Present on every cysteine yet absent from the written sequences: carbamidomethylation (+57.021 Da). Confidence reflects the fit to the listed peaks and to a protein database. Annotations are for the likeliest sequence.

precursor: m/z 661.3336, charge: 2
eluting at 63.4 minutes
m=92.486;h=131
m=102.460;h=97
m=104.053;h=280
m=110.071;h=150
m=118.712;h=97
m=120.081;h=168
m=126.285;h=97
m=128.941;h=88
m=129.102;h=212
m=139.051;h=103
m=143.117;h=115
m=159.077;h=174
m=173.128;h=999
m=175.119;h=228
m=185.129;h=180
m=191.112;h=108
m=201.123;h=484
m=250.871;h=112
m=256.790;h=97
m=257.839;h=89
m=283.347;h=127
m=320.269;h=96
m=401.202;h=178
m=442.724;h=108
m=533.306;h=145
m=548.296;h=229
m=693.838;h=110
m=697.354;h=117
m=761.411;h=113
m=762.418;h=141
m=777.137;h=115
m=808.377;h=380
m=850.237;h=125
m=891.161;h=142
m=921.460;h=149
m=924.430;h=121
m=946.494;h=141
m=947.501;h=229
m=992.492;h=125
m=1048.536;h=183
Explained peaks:
m/z 175.119: y1 +R
m/z 548.296: y4 +MNK
m/z 808.377: y6 +ME
m/z 921.460: y7 +L
m/z 992.492: y8 +A
m/z 201.123: b2 +SI
m/z 401.202: b4 +EA
m/z 173.128: a2
m/z 185.129: int(AL)
m/z 104.053: M immonium
Peptide call: SIEALMEMNKR
Confidence: almost certain
Modified residues: none; Chemical formula: C54H96N16O18S2; Monoisotopic mass: 1320.6530 Da; Share of listed intensity explained: 46%; Bond coverage: 6 of 10; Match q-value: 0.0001

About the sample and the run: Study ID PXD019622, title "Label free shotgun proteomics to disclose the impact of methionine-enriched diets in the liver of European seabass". In terms of species, the sample is from Dicentrarchus labrax. Experimental condition: material: liver; time: 85 days of feeding. Protein digestion was performed with trypsin. Acquired on Q Exactive.